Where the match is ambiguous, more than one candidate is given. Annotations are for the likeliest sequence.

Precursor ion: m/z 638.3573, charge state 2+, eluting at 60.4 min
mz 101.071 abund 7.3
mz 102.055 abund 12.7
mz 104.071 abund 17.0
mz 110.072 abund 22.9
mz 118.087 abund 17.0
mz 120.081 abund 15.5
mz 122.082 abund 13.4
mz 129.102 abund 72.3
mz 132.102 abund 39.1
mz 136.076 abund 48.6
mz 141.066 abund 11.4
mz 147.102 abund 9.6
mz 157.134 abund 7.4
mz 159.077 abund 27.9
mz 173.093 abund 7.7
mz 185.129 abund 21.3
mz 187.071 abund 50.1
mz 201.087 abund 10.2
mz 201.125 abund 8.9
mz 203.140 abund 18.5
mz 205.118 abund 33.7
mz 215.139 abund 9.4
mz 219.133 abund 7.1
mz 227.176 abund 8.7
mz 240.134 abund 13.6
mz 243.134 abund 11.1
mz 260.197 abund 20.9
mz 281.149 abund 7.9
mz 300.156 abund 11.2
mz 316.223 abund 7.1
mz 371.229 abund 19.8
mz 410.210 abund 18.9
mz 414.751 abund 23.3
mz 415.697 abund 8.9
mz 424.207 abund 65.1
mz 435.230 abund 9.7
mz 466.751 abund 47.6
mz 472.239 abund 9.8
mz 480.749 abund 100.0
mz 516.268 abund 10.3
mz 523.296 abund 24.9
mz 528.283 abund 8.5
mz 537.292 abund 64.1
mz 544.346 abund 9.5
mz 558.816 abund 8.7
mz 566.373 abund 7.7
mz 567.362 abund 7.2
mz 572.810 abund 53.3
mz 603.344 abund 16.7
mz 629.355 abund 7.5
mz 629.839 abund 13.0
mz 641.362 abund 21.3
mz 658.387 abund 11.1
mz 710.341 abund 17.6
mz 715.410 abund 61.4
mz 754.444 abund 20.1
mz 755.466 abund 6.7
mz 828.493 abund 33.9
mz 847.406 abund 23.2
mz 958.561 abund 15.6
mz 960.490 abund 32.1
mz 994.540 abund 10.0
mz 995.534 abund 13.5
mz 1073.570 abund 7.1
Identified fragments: y1 = 132.10, y2 = 203.14, y3 = 316.22, b6 = 710.34, b7 = 847.41, b7^2 = 424.21, b8 = 960.49, b8^2 = 480.75, b9 = 1073.57, b9^2 = 537.29, b10^2 = 572.81, y2-18 = 185.13, b2-18 = 240.13, b7-17^2 = 415.70, b8-17^2 = 472.24, b9-18^2 = 528.28, p-18^2 = 629.36, p-17^2 = 629.84, imm(E) = 102.06, imm(H) = 110.07
Best hit: KESDHIHIIAL 0.99
Formula: C57H94N16O17
Monoisotopic mass: 1274.6983 Da
Precursor error: +1.4 ppm
Intensity explained: 40%
Cleavages seen: 5 of 10
Residues the ladder does not order: K1-I6

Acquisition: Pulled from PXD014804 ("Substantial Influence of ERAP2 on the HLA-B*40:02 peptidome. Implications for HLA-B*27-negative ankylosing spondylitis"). The sample originates from Homo sapiens. Sample conditions: strain: HMy2.C1R transfected with HLA-B*40:02; material: B lymphoblastoid cells; extract: HLA class I-bound peptides (W6/32 immunoaffinity, acid elution). The peptides under study were measured in the absence of a protease digestion step. The instrument was Q Exactive, and the fragmentation method was HCD.